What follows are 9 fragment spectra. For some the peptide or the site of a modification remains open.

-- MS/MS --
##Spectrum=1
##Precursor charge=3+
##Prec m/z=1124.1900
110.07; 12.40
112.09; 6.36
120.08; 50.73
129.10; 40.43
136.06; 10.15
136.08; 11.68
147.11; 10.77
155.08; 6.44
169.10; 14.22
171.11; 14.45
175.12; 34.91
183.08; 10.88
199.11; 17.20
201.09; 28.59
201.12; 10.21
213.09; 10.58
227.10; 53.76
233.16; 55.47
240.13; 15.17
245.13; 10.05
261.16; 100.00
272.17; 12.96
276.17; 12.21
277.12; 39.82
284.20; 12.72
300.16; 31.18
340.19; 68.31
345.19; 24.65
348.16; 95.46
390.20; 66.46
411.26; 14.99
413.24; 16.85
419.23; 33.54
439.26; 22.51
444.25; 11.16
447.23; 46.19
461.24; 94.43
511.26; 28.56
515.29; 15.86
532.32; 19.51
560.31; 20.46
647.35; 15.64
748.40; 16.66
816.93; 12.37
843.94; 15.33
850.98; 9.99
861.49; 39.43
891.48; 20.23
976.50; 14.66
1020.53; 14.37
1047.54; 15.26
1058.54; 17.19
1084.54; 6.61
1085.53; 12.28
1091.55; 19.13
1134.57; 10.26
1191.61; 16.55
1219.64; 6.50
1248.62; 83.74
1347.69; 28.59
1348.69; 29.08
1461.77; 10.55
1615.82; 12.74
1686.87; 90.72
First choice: TSRPS[+79.9663]PSHT[+79.9663]PFKSPSPGIEQAEGSASTLLSR with an M+1 precursor
Est. probability: 0.25
Could also be: TSRPS[+79.9663]PSHTPFKS[+79.9663]PSPGIEQAEGSASTLLSR with an M+1 precursor [0.15]; TSRPSPSHT[+79.9663]PFKS[+79.9663]PSPGIEQAEGSASTLLSR with an M+1 precursor [0.15]; TSRPS[+79.9663]PSHTPFKSPS[+79.9663]PGIEQAEGSASTLLSR with an M+1 precursor [0.10]
Peak labels for the leading candidate: imm F at 120.08, y1 at 175.12, y13 at 1348.69, b5-H3PO4 at 511.26, b3 at 345.19, y9 at 891.48, y11 at 1091.55, y10 at 1020.53, y16 at 1615.82, imm H at 110.07, y14 at 1461.77, y2-NH3 at 245.13, y12 at 1219.64, imm R-NH3 at 112.09

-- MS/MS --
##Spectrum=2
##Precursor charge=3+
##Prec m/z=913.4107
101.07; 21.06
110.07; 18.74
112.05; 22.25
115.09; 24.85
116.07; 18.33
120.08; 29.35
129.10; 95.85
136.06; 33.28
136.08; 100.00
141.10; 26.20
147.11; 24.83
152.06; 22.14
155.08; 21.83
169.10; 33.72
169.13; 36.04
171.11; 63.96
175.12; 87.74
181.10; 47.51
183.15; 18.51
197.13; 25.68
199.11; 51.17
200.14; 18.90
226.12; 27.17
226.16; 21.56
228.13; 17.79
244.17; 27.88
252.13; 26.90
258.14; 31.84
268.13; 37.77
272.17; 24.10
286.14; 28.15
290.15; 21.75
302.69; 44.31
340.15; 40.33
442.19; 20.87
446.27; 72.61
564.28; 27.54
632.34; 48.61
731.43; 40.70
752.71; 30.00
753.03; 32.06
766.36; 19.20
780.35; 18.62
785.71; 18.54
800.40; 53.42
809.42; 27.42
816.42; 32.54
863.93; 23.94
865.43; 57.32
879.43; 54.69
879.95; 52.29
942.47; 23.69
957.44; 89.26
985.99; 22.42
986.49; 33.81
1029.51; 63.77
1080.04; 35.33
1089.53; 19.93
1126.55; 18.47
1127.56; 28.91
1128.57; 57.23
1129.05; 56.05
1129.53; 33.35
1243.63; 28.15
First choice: DGLPTSGGVS[+79.9663]APSRPNS[+79.9663]IHDADAISR with an M+1 precursor
Est. probability: 0.10
Could also be: DGLPTS[+79.9663]GGVSAPSRPNS[+79.9663]IHDADAISR with an M+1 precursor [0.05]; DGLPTS[+79.9663]GGVSAPS[+79.9663]RPNSIHDADAISR with an M+1 precursor [0.05]; DGLPTSGGVS[+79.9663]APS[+79.9663]RPNSIHDADAISR with an M+1 precursor [0.05]
Peak labels for the leading candidate: y1 at 175.12, y4 at 446.27, y6 at 632.34, b3-H2O at 268.13, a3 at 258.14, b3 at 286.14, y15-H3PO4++ at 809.42, y13++ at 766.36, imm H at 110.07

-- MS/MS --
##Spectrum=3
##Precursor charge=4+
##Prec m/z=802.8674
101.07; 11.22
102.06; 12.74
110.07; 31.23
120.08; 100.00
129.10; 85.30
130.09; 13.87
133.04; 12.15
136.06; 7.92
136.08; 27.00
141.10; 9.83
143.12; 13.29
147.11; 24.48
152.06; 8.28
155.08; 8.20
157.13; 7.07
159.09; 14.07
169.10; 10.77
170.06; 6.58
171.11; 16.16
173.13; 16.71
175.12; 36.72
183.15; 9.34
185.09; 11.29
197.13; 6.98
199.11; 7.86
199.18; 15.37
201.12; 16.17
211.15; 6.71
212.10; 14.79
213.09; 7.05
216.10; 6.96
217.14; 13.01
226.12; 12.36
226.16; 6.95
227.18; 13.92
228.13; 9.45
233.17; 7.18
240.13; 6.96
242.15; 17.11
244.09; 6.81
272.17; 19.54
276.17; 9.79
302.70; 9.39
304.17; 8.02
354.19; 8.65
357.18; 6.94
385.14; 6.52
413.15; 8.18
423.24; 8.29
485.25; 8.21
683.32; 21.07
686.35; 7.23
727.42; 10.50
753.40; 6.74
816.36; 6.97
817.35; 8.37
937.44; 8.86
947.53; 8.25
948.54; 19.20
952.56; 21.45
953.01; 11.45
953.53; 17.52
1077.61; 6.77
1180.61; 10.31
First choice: RNT[+79.9663]GDSGM[+15.9949]C[+57.0215]IDPNVNLDHYPKPTGVPTR with an M+1 precursor
Est. probability: 0.25
Could also be: RNTGDS[+79.9663]GM[+15.9949]C[+57.0215]IDPNVNLDHYPKPTGVPTR with an M+1 precursor [0.20]; RNTGDSGM[+15.9949]C[+57.0215]IDPNVNLDHY[+79.9663]PKPTGVPTR with an M+1 precursor [0.05]
Peak labels for the leading candidate: y1 at 175.12, imm H at 110.07, imm Y at 136.08, y9 at 952.56, imm C(cam) at 133.04, y17++ at 953.01, y7 at 727.42, y2 at 276.17, y4-NH3++ at 228.13, b3-H3PO4 at 354.19

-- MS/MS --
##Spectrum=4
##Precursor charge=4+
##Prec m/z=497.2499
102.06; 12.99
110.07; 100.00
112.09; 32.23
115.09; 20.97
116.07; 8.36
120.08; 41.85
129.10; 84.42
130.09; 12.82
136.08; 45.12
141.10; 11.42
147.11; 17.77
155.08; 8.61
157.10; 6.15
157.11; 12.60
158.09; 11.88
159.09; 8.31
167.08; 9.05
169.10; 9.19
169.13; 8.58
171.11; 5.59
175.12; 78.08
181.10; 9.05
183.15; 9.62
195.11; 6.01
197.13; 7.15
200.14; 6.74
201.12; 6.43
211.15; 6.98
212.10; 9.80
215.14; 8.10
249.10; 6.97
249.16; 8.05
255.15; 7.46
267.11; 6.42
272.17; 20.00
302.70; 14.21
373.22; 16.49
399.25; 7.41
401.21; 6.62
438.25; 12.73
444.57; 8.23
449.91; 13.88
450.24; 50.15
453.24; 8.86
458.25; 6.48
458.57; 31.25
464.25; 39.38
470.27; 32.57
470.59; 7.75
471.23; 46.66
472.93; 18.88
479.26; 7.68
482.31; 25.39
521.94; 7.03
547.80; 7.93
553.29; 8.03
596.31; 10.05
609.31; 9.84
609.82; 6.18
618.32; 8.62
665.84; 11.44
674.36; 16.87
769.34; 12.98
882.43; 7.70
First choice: RAAGDPS[+79.9663]PERTERPPLR with an M+1 precursor
Est. probability: 0.50
Could also be: RAAGDPSPERT[+79.9663]ERPPLR with an M+1 precursor [0.10]
Peak labels for the leading candidate: y1 at 175.12, b5 at 471.23, imm R-NH3 at 112.09, y4 at 482.31, imm E at 102.06, y1-H2O at 157.11, y1-NH3 at 158.09

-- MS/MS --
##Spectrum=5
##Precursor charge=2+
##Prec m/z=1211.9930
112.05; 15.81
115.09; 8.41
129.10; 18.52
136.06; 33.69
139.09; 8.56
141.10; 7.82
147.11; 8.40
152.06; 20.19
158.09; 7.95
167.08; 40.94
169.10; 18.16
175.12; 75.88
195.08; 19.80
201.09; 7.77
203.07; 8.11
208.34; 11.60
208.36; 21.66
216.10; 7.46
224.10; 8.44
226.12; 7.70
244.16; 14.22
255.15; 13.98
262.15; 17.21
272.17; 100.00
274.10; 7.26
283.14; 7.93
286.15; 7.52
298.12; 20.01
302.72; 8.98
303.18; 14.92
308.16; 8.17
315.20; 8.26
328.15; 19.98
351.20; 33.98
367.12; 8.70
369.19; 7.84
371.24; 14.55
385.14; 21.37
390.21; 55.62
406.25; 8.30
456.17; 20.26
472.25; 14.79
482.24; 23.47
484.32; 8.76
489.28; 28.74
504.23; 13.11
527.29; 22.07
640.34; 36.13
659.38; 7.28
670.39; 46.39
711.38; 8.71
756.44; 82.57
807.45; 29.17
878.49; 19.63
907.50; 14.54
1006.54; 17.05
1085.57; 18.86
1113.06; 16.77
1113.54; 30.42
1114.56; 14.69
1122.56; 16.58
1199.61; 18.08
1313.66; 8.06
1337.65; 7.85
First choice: EASDAAT[+79.9663]DDETDDQAHGELVPR with an M+1 precursor
Est. probability: 0.55
Could also be: EAS[+79.9663]DAATDDETDDQAHGELVPR with an M+1 precursor [0.25]; EASDAATDDET[+79.9663]DDQAHGELVPR with an M+1 precursor [0.10]
Peak labels for the leading candidate: y2 at 272.17, y1 at 175.12, y6 at 670.39, y7 at 807.45, b4-H2O at 385.14, b5-H2O at 456.17, y8 at 878.49, y9 at 1006.54, y3 at 371.24, y2-NH3 at 255.15, y4 at 484.32, y1-NH3 at 158.09, y12 at 1337.65, b2 at 201.09, int. ASD at 274.10

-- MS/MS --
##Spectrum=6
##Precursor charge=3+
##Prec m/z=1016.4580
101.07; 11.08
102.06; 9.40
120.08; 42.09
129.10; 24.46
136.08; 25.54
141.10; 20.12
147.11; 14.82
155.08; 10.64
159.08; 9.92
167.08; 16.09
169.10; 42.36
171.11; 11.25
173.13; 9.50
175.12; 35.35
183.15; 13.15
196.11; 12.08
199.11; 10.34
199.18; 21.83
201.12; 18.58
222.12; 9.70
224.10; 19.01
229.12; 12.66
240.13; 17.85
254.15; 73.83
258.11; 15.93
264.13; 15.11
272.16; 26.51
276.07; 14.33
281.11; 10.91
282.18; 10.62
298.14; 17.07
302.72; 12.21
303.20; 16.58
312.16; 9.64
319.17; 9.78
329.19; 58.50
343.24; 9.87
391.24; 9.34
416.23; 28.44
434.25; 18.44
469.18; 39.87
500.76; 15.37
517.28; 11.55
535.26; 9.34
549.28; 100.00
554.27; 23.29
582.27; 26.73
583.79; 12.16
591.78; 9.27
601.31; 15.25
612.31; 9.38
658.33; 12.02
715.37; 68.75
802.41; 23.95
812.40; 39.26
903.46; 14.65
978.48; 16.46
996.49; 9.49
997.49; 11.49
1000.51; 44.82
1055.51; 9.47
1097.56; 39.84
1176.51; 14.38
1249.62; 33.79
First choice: ASLVDC[+57.0215]IC[+57.0215]TGYQELATS[+79.9663]PPTSPTTSPGR with an M+1 precursor
Est. probability: 0.85
Modified residues: carbamidomethylation on C6, carbamidomethylation on C8 and phosphorylation on S17 | Chemical formula: C124H201N34O49PS2 | Bonds covered: 11 of 27 | Order not shown by the fragments: A1-S2, V4-S17, P22-T23, P26-G27
Peak labels: y11++ at 549.28, b3-H2O at 254.15, y7 at 715.37, y3 at 329.19, y10 at 1000.51, y11 at 1097.56, y1 at 175.12, y4 at 416.23, b3 at 272.16, imm Y at 136.08, y8 at 802.41, int. SL at 201.12, int. QE at 258.11, y10++ at 500.76, y9 at 903.46, int. DC[+57.0215] at 276.07, y12-H3PO4++ at 583.79, y5 at 517.28, int. PT-CO at 171.11, imm Q at 101.07, int. PG at 155.08, int. PT at 199.11, b2 at 159.08, int. SL-CO at 173.13, imm E at 102.06

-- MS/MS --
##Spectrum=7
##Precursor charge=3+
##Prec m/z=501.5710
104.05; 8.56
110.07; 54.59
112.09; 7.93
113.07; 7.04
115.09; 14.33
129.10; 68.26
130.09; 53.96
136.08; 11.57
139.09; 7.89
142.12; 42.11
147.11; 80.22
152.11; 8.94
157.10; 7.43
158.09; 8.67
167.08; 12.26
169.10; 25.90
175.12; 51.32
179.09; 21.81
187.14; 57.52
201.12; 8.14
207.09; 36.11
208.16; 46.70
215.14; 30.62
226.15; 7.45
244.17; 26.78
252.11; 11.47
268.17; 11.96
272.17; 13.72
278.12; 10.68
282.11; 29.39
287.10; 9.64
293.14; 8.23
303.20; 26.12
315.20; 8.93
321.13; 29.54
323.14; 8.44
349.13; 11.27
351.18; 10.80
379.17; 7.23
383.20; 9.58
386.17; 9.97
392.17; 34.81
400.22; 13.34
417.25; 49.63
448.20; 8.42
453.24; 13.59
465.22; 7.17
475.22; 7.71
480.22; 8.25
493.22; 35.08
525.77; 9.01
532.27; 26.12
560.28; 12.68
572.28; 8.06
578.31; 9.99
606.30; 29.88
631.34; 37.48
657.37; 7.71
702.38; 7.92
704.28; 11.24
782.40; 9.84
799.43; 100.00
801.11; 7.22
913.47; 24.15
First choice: ITAS[+79.9663]HNPAVDNGVK
Est. probability: 0.90
Could also be: IT[+79.9663]ASHNPAVDNGVK [0.05]
Modified residues: phosphorylation on S4 | Chemical formula: C60H100N19O24P | Bonds covered: 10 of 13 | Order not shown by the fragments: I1-T2, A3-S4, G12-V13
Peak labels for the leading candidate: y8 at 799.43, y1 at 147.11, y1-H2O at 129.10, a2 at 187.14, imm H at 110.07, y1-NH3 at 130.09, y4 at 417.25, y6 at 631.34, b7-H2O++ at 392.17, b2 at 215.14, b6-H3PO4 at 606.30, y3 at 303.20, y5 at 532.27, int. PA at 169.10, y9 at 913.47, y8++ at 400.22, b3-H2O at 268.17, int. HN at 252.11, b6 at 704.28, int. VDNG at 386.17, int. DNG at 287.10, int. PAVD at 383.20, y10++ at 525.77, y3++ at 152.11, y7 at 702.38, int. GV at 157.10

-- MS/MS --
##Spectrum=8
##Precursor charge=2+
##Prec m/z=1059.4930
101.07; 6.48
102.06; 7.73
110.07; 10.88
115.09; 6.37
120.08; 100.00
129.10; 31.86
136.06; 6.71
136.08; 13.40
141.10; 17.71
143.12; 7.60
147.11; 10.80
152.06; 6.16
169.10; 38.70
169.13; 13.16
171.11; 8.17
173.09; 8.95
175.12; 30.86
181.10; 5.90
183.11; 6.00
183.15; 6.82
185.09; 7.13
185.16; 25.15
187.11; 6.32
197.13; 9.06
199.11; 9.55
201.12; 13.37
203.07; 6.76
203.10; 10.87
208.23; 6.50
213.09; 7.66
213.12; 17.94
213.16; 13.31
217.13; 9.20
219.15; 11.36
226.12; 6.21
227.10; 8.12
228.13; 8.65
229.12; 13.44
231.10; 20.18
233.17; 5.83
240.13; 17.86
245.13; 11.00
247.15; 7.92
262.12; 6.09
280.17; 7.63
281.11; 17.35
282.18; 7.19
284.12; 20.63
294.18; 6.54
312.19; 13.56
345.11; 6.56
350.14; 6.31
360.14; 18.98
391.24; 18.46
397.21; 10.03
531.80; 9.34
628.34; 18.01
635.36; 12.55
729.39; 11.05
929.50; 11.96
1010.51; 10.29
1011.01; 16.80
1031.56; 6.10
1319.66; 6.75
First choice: VFSDADYSFEQVTPENLR with an M+1 precursor
Est. probability: 0.75
Peak labels: imm F at 120.08, y1 at 175.12, y5 at 628.34, imm Y at 136.08, a2 at 219.15, y6 at 729.39, b2 at 247.15, imm E at 102.06, y11 at 1319.66, imm Q at 101.07

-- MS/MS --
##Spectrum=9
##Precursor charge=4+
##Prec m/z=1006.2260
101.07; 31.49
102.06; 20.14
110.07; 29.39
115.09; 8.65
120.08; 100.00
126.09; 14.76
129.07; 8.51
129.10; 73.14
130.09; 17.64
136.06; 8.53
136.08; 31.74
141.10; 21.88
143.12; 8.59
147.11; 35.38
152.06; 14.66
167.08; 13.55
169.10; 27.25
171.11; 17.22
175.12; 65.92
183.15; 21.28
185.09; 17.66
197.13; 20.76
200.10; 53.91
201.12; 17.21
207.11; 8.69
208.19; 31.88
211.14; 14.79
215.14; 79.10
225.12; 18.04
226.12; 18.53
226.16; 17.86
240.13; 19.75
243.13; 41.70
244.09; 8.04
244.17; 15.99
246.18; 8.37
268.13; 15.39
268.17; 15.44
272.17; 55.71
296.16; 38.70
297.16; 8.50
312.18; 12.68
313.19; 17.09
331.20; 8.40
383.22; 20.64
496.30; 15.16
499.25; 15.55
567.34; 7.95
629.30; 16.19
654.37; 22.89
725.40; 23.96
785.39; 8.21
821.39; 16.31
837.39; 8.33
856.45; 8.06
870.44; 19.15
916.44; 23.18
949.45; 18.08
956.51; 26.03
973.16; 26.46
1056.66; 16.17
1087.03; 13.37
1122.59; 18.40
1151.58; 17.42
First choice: EIAQPTGDKTAAQFSVS[+79.9663]PSTFQSPISSSSFMASALAHR with an M+2 precursor
Est. probability: 0.10
Could also be: EIAQPT[+79.9663]GDKTAAQFSVSPSTFQSPISSSSFMASALAHR with an M+2 precursor [0.10]; EIAQPTGDKT[+79.9663]AAQFSVSPSTFQSPISSSSFMASALAHR with an M+2 precursor [0.10]; EIAQPTGDKTAAQFSVSPSTFQS[+79.9663]PISSSSFMASALAHR with an M+2 precursor [0.05]
Peak labels for the leading candidate: imm F at 120.08, a2 at 215.14, y1 at 175.12, b2 at 243.13, b3-H2O at 296.16, imm Q at 101.07, imm H at 110.07, y7 at 725.40, y6 at 654.37, y3 at 383.22, a1 at 102.06, b2-H2O at 225.12, int. IAQ at 313.19, int. PTGDK at 499.25, y4 at 496.30, y2 at 312.18, y8 at 856.45, y5 at 567.34

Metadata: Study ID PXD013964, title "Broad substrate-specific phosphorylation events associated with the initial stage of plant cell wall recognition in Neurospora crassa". Origin (species): Neurospora crassa. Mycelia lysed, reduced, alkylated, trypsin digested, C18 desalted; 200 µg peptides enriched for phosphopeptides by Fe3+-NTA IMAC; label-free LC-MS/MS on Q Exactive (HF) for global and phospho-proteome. Digested with trypsin.